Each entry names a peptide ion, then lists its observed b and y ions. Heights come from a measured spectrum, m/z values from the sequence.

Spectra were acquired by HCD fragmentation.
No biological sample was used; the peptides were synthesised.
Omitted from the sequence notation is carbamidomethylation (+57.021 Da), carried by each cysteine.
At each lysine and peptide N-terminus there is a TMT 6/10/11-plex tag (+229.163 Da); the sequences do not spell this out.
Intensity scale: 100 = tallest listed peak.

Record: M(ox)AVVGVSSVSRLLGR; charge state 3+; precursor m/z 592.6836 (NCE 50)
175.119 100 y1
232.140 30 y2
307.708 6 y5 2+
345.224 25 y3
351.224 3 y6 2+
377.206 25 b1
400.759 11 y7 2+
444.275 15 y8 2+
448.243 37 b2
458.309 42 y4
487.791 5 y9 2+
547.311 28 b3
565.836 12 y11 2+
615.370 13 y12 2+
646.380 7 b4
664.904 9 y13 2+
700.423 12 y14 2+
701.442 8 y6
703.401 17 b5
801.466 3 b14 2+
802.469 3 b6
887.542 5 y8
974.574 44 y9
1073.643 26 y10
1130.664 9 y11

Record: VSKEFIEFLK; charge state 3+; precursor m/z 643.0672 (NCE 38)
329.239 26 b1
376.276 59 y1
387.268 11 b3 2+
416.271 5 b2
451.789 71 b4 2+
489.360 35 y2
525.323 75 b5 2+
581.865 53 b6 2+
636.428 51 y3
646.387 100 b7 2+
719.921 35 b8 2+
756.466 4 y8 2+
765.471 45 y4
776.463 18 b9 2+
799.982 33 y9 2+
878.555 25 y5
902.571 3 b4
1025.623 10 y6
1049.640 5 b5
1154.666 5 y7
1162.724 3 b6
1291.766 4 b7
1438.835 2 b8

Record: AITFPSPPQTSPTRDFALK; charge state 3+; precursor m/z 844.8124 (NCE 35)
301.207 62 b1
376.276 27 y1
414.291 52 b2
489.360 11 y2
489.800 2 y6 2+
515.339 59 b3
560.397 8 y3
588.851 6 y8 2+
632.367 5 y9 2+
662.407 56 b4
682.890 3 y10 2+
707.465 23 y4
746.920 1 y11 2+
759.460 4 b5
795.446 7 y12 2+
822.492 11 y5
843.972 58 y13 2+
846.492 37 b6
855.972 3 b14 2+
887.488 12 y14 2+
913.486 14 b15 2+
936.015 100 y15 2+
987.020 3 b16 2+
1009.549 31 y16 2+
1022.539 6 b17 2+
1060.073 41 y17 2+
1079.081 7 b18 2+
1116.615 24 y18 2+
1168.656 3 b9
1176.694 5 y8
1263.726 4 y9
1269.704 1 b10
1356.736 2 b11
1364.774 4 y10
1492.832 1 y11
1589.885 7 y12
1686.938 8 y13
1773.970 3 y14
1871.022 8 y15

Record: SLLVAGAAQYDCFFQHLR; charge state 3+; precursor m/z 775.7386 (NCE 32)
175.119 31 y1
288.203 26 y2
317.202 4 b1
350.698 3 y5 2+
424.232 4 y6 2+
425.262 46 y3
430.286 15 b2
504.248 22 y7 2+
543.370 62 b3
553.320 36 y4
561.761 12 y8 2+
642.439 95 b4
643.293 23 y9 2+
700.389 44 y5
707.322 10 y10 2+
713.476 50 b5
742.841 14 y11 2+
770.497 100 b6
778.359 4 y12 2+
806.870 5 y13 2+
841.534 95 b7
842.388 3 y14 2+
847.457 32 y6
912.572 74 b8
1007.488 56 y7
1019.506 5 b16 2+
1040.630 35 b9
1076.048 3 b17 2+
1122.515 95 y8
1203.693 4 b10
1285.578 96 y9
1318.720 10 b11
1413.637 35 y10
1478.751 3 b12
1484.674 13 y11
1612.733 4 y13

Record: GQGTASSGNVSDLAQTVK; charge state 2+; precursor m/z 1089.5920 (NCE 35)
287.192 18 b1
376.276 100 y1
415.250 27 b2
472.272 16 b3
475.344 39 y2
573.319 38 b4
576.392 52 y3
644.357 36 b5
704.450 34 y4
731.389 32 b6
775.488 35 y5
818.421 18 b7
875.442 16 b8
888.572 53 y6
989.485 54 b9
1003.599 14 y7
1088.553 34 b10
1090.631 37 y8
1175.585 15 b11
1189.699 9 y9
1290.612 92 b12
1303.742 4 y10
1360.763 12 y11
1403.696 27 b13
1447.795 12 y12
1474.734 26 b14
1534.827 12 y13
1602.792 18 b15
1605.865 7 y14
1703.840 8 b16
1763.934 5 y16
1802.908 6 b17
1891.992 3 y17

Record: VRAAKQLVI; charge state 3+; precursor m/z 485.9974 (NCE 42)
132.102 16 y1
231.170 21 y2
243.174 19 b2 2+
278.692 1 b3 2+
314.211 3 b4 2+
329.239 15 b1
485.340 16 b2
486.326 100 y7 2+
492.840 36 b5 2+
556.377 8 b3
556.869 48 b6 2+
564.377 4 y8 2+
613.411 19 b7 2+
627.414 14 b4
662.945 1 b8 2+
829.571 3 y5
900.608 1 y6
971.645 1 y7

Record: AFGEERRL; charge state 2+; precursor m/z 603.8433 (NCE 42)
132.102 3 y1
288.203 67 y2
301.207 86 b1
444.304 39 y3
448.276 36 b2
460.245 33 b6 2+
505.297 39 b3
538.296 75 b7 2+
573.347 17 y4
634.340 100 b4
759.411 6 y6
763.382 64 b5
906.479 6 y7
919.484 33 b6

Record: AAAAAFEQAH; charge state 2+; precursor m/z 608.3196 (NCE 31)
156.077 100 y1
227.114 36 y2
301.207 5 b1
355.172 8 y3
372.244 5 b2
443.282 8 b3
484.215 3 y4
514.319 19 b4
585.356 50 b5
631.283 3 y5
732.424 25 b6
861.467 35 b7
989.525 31 b8
1060.562 28 b9

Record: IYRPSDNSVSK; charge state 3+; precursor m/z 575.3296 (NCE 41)
331.713 12 b3 2+
343.254 36 b1
376.276 31 y1
380.239 2 b4 2+
423.755 3 b5 2+
463.308 100 y2
481.269 59 b6 2+
506.318 21 b2
531.785 3 y8 2+
538.290 6 b7 2+
562.376 24 y3
581.806 14 b8 2+
609.836 2 y9 2+
631.341 5 b9 2+
649.408 19 y4
662.419 4 b3
674.857 5 b10 2+
691.367 8 y10 2+
763.451 34 y5
878.478 5 y6
961.530 14 b6
965.510 5 y7
1062.563 19 y8
1075.573 3 b7
1162.605 5 b8
1261.674 2 b9
1348.706 2 b10
1381.727 2 y10

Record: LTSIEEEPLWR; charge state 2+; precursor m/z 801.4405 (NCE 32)
175.119 48 y1
343.254 53 b1
361.198 6 y2
444.302 23 b2
531.334 20 b3
571.335 100 y4
644.418 19 b4
700.378 31 y5
773.461 34 b5
829.420 20 y6
902.503 47 b6
958.463 16 y7
1031.546 94 b7
1071.547 11 y8
1128.599 9 b8
1158.579 28 y9
1241.683 31 b9
1259.627 61 y10
1427.762 11 b10

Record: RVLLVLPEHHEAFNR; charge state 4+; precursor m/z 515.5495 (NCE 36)
175.119 18 y1
193.639 5 b1 2+
243.174 1 b2 2+
289.162 3 y2
299.716 4 b3 2+
356.258 9 b4 2+
386.271 3 b1
387.188 78 y6 2+
405.792 26 b5 2+
429.610 8 b9 3+
436.230 11 y3
455.718 23 y7 2+
462.334 49 b6 2+
475.296 7 b10 3+
507.267 64 y4
510.860 15 b7 2+
518.310 13 b11 3+
520.239 1 y8 2+
541.989 8 b12 3+
568.765 16 y9 2+
575.381 75 b8 2+
591.012 2 b13 3+
598.424 2 b3
625.307 6 y10 2+
629.026 2 b14 3+
636.310 100 y5
643.911 37 b9 2+
711.508 7 b4
731.383 1 y12 2+
773.369 38 y6
810.576 21 b5
910.428 5 y7
923.660 34 b6
1039.470 2 y8
1136.523 4 y9
1149.756 41 b8

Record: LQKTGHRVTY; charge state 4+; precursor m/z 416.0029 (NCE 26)
182.081 39 y1
283.129 9 y2
338.182 22 y5 2+
343.254 22 b1
375.238 61 b6 3+
414.789 87 b3 2+
417.217 4 y7 2+
427.271 74 b7 3+
460.294 26 b8 3+
465.313 17 b4 2+
471.313 9 b2
493.824 57 b5 2+
493.977 100 b9 3+
538.298 30 y4
562.353 9 b6 2+
595.846 9 y8 2+
675.357 39 y5
732.379 43 y6
833.426 17 y7